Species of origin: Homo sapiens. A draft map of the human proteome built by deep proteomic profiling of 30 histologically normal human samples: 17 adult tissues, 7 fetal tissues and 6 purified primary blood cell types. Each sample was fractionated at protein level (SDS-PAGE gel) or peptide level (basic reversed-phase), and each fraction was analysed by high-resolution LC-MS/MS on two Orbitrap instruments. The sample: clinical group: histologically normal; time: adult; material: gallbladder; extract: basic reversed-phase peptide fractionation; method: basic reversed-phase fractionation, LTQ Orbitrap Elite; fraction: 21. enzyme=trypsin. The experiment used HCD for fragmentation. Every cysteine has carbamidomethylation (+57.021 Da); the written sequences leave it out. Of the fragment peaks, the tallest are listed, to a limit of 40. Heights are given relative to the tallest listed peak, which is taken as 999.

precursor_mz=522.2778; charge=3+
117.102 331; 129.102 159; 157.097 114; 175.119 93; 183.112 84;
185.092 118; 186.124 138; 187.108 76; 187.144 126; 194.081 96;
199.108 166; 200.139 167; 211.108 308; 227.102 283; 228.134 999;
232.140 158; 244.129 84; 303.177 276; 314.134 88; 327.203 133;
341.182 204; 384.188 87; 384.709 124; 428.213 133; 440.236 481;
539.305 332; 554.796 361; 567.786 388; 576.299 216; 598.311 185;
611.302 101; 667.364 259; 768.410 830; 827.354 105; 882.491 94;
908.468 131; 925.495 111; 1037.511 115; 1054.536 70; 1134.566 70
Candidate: VQVSPER(cit)TQVHAGR
Posterior probability: 0.99
Could also be: none
Elemental formula: C65H109N23O22 | Precursor error: -0.1 ppm | Backbone bonds with an ion: 12 of 13 | From protein: Basement membrane-specific heparan sulfate proteoglycan core protein (HSPG2, P98160) | Order taken from the database: V1-Q2
Assigned peaks:
m/z 228.134: b2
m/z 768.410: y7
m/z 440.236: y4
m/z 567.786: y10-NH3^2
m/z 539.305: y5
m/z 211.108: b2-NH3
m/z 227.102: int(PE)
m/z 303.177: y3
m/z 667.364: y6
m/z 576.299: y10^2
m/z 200.139: a2
m/z 199.108: int(PE-CO)
m/z 232.140: y2
m/z 327.203: b3
m/z 908.468: y8-NH3
m/z 384.709: y7^2
m/z 185.092: int(SP)
m/z 1037.511: y9-NH3
m/z 157.097: int(SP-CO)
m/z 925.495: y8
m/z 611.302: y11-NH3^2
m/z 175.119: y1
m/z 314.134: int(SPE)
m/z 384.188: int(PER(cit))
m/z 187.108: int(VS)
m/z 1054.536: y9
m/z 1134.566: y10-NH3